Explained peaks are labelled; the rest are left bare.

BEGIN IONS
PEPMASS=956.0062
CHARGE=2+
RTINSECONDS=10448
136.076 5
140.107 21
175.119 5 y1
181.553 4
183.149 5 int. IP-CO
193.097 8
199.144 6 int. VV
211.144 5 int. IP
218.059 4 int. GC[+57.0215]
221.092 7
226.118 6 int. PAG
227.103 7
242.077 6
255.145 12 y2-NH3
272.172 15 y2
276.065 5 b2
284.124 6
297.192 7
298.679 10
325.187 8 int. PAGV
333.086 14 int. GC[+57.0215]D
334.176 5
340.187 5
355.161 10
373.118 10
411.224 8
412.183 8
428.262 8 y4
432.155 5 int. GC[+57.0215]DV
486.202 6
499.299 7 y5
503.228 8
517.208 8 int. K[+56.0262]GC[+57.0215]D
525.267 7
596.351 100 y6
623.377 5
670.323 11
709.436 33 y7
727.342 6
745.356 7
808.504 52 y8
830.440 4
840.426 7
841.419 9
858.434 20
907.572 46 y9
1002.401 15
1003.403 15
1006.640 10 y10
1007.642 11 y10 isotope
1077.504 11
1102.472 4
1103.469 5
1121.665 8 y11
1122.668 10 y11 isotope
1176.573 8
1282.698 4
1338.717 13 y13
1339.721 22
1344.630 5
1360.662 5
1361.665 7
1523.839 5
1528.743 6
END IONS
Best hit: DC[+57.0215]LK[+56.0262]GC[+57.0215]DVVVIPAGVPR
Confidence in the match: fairly high
Elemental formula: C82H139N23O25S2
Precursor error: +11.7 ppm
Intensity explained: 55%
Species: Homo sapiens
Order taken from the database: D1-C2, L3-K4, G5-C6, G14-V15

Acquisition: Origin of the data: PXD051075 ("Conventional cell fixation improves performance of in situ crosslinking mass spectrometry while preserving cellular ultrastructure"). The study's record names Escherichia coli and Homo sapiens. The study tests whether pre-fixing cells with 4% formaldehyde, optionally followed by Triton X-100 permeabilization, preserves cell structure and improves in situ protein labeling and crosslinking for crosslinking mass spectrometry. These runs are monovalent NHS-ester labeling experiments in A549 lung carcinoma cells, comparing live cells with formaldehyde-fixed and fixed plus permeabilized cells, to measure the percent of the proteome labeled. Sample details: strain: A549; material: cells; treatment: no fixation; dose: 1 mM labeling reagent; time: 30 min labeling; medium: Ham's F-12K with 10% FBS. Peptides were produced with trypsin as the protease. Acquisition: HCD on Orbitrap Eclipse.